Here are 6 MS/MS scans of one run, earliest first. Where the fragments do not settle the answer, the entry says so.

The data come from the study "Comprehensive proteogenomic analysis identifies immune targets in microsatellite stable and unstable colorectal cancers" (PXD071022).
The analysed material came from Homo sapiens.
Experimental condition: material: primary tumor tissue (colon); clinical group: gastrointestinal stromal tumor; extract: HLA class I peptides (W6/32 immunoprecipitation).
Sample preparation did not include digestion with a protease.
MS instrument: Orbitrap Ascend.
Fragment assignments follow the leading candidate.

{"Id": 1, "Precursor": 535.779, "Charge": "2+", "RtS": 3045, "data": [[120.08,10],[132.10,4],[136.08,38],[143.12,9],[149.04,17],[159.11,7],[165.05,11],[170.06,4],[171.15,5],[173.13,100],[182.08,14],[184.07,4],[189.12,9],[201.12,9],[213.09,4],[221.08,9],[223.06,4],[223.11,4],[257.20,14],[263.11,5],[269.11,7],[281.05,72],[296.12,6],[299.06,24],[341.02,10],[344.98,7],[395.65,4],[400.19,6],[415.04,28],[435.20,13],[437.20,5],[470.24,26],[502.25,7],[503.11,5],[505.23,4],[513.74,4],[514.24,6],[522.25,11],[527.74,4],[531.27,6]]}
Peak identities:
y1 +L	132.10
y2 +G	189.12
y5 +PDT	502.25
b4	470.24
Candidates, best first:
* RPTDVPDTGL, low

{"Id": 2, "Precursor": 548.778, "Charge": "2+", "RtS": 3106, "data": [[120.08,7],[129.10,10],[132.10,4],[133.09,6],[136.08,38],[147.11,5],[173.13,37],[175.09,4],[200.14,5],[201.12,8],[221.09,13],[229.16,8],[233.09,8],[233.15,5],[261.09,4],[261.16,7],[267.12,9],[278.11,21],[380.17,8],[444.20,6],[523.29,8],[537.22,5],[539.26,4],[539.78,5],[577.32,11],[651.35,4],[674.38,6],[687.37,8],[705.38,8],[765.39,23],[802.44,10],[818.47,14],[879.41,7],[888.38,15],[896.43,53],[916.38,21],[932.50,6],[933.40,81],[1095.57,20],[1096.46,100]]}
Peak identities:
y1 +K	147.11
y2 +N	261.16
y4 +YV	523.29
y5 +Q	651.35
y6 +N	765.39
y7 +M	896.43
b2 +SL	201.12
y1-H2O	129.10
y7-NH3	879.41
a2	173.13
int(MNQY)	537.22
immonium Y	136.08
Candidates, best first:
* SLMNQYVNK, very high
Modified residues: none
Formula: C47H77N13O15S
Matched intensity: 33%
Bond coverage: 6 of 8
Source protein: Ras-related protein Rab-7a (RAB7A, P51149)
Location: 23-31

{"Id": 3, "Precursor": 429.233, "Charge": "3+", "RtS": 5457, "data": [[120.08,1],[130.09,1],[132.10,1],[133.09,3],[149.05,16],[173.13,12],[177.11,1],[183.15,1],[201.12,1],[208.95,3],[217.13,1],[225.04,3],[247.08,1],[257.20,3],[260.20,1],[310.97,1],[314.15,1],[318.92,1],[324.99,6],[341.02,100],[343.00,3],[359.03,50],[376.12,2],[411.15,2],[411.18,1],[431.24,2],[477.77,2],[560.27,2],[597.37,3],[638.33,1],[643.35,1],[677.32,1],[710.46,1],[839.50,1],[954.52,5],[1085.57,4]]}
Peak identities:
y2 +LK	260.20
y5 +HTV	597.37
y6 +I	710.46
y7 +E	839.50
y8 +D	954.52
y8 2+	477.77
y9 +M	1085.57
b2 +TV	201.12
y1-NH3	130.09
b3-H2O	314.15
a2	173.13
p 2+	643.35
Candidates, best first:
* TVMDEIHTVLK, high
Modified residues: none
Formula: C56H96N14O18S
Matched intensity: 14%
Bond coverage: 6 of 10
Source protein: Cell division cycle and apoptosis regulator protein 1 (CCAR1, Q8IX12)
Location: 1120-1130

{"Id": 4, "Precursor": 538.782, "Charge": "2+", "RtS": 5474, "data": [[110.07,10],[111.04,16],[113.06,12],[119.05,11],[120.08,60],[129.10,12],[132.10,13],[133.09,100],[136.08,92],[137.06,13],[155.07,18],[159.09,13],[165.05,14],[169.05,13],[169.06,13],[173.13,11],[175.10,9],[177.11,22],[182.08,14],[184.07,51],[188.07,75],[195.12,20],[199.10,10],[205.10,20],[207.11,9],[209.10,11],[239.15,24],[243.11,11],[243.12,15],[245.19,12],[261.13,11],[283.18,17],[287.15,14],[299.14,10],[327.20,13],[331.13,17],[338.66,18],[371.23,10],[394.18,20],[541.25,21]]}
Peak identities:
y1 +I	132.10
y2 +L	245.19
b4	394.18
b5 +F	541.25
b2-NH3	169.06
immonium H	110.07
immonium F	120.08
immonium Y	136.08
Candidates, best first:
* GQHAFYQLI, low

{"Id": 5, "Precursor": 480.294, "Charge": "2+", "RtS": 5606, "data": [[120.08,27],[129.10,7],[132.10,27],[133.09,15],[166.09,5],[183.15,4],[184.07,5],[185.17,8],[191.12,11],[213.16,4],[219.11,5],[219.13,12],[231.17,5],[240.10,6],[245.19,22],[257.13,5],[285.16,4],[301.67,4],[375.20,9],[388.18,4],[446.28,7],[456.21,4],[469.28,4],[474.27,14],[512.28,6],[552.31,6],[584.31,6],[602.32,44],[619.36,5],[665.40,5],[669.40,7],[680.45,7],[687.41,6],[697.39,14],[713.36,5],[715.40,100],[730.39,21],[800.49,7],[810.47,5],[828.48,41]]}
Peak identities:
y1 +L	132.10
y2 +L	245.19
b4	388.18
b6 +TL	602.32
b7 +L	715.40
b8 +L	828.48
b6-H2O	584.31
b7-H2O	697.39
b8-H2O	810.47
a7	687.41
a8	800.49
Candidates, best first:
* KSGDTLLLL, high
Modified residues: none
Formula: C43H78N10O14
Matched intensity: 55%
Bond coverage: 4 of 8
Source protein: Transmembrane protein 43 (TMEM43, Q9BTV4)
Location: 278-286

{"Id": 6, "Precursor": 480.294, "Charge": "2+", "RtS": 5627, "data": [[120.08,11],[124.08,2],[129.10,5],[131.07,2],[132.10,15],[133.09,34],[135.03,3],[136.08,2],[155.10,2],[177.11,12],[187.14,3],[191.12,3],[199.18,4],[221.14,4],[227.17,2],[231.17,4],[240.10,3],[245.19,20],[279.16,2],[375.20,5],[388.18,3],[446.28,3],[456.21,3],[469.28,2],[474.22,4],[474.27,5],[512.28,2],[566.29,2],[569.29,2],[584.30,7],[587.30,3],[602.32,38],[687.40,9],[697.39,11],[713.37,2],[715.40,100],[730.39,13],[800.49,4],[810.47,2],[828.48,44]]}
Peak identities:
y1 +L	132.10
y2 +L	245.19
b4	388.18
b6 +TL	602.32
b7 +L	715.40
b8 +L	828.48
y2-H2O	227.17
b6-H2O	584.30
b7-H2O	697.39
b8-H2O	810.47
a7	687.40
a8	800.49
Candidates, best first:
* KSGDTLLLL, moderate
* KDTGSLLLL, very low
Different peptides fit this precursor.